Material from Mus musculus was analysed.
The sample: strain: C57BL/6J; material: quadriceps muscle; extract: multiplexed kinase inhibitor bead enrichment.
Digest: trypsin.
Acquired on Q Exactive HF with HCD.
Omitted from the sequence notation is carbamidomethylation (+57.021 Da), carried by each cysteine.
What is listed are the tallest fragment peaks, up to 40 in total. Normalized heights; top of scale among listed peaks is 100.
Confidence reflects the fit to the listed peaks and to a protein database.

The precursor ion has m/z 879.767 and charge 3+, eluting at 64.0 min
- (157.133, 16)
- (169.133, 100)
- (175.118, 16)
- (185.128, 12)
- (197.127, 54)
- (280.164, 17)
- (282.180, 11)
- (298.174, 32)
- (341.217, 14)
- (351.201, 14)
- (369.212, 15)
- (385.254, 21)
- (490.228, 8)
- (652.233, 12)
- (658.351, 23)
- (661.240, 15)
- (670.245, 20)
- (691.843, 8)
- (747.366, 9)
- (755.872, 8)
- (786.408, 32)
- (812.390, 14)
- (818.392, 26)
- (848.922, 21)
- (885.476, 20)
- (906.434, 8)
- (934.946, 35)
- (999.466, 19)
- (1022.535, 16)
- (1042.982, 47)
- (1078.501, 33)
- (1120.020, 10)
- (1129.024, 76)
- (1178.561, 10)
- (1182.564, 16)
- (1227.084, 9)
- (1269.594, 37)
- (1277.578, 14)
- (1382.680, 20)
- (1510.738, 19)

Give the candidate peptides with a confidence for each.
LAPVTASEGDSVQLSCHVQGSEPIR
Confidence: very strong

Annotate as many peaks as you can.
* 157.133 = a2
* 169.133 = int. PV-CO
* 175.118 = y1
* 185.128 = b2
* 197.127 = int. PV
* 280.164 = int. PVT-H2O
* 282.180 = b3
* 298.174 = int. PVT
* 341.217 = int. VQL
* 369.212 = int. APVT
* 385.254 = y3
* 658.351 = y6
* 691.843 = y12++
* 747.366 = y13-NH3++
* 755.872 = y13++
* 786.408 = y7
* 818.392 = y23+++
* 848.922 = y15++
* 885.476 = y8
* 906.434 = y16++
* 934.946 = y17++
* 999.466 = y18++
* 1022.535 = y9
* 1042.982 = y19++
* 1078.501 = y20++
* 1120.020 = y21-H2O++
* 1129.024 = y21++
* 1178.561 = y22++
* 1182.564 = y10
* 1227.084 = y23++
* 1269.594 = y11
* 1382.680 = y12
* 1510.738 = y13